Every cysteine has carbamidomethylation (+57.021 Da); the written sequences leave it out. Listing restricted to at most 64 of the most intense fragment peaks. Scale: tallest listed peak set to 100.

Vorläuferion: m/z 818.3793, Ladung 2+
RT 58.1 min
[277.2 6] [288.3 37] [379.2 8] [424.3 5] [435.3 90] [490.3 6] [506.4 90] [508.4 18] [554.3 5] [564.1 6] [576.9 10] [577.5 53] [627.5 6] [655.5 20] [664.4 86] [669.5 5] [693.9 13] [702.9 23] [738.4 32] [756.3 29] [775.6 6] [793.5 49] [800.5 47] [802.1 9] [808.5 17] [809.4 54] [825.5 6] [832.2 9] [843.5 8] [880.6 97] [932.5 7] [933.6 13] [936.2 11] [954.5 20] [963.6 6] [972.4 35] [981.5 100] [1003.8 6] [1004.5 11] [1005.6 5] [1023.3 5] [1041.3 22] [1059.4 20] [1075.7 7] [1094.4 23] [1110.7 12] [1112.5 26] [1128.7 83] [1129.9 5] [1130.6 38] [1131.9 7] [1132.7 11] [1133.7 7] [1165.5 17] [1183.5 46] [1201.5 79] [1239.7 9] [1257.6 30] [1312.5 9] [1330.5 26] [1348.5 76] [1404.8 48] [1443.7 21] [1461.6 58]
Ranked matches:
1) ACFEFTSESAAFIR (99%)
Mass error: +2.5 ppm
Matched intensity: 85%
Measured neutral mass: 1634.744 Da
Peak assignments:
mz,ion
981.5,y9
880.6,y8
435.3,y3
506.4,y4
664.4,y6
1128.7,y10
1201.5,b11
1348.5,b12
1461.6,b13
809.4,precursor-H2O(2+)
577.5,y5
793.5,y7
1404.8,y12
1183.5,b11-H2O
1130.6,b10
288.3,y2
972.4,b8
738.4,b6-H2O
1257.6,y11
756.3,b6
1112.5,b10-H2O
1330.5,b12-H2O
702.9,y12(2+)
1041.3,b9-H2O
1443.7,b13-H2O
1059.4,b9
655.5,b5
954.5,b8-H2O
508.4,b4
693.9,y12-H2O(2+)
1110.7,y10-H2O
1239.7,y11-H2O
843.5,b7
379.2,b3
775.6,y7-H2O
825.5,b7-H2O
490.3,b4-H2O
627.5,a5
963.6,y9-H2O

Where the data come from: Derived from Oncorhynchus mykiss. The sample: material: egg; extract: 1% SDS lysate, in-gel trypsin digest. The sample was digested using trypsin. Recorded with CID fragmentation (instrument: LTQ Orbitrap Elite). Fragment m/z values are accurate only to about 0.5.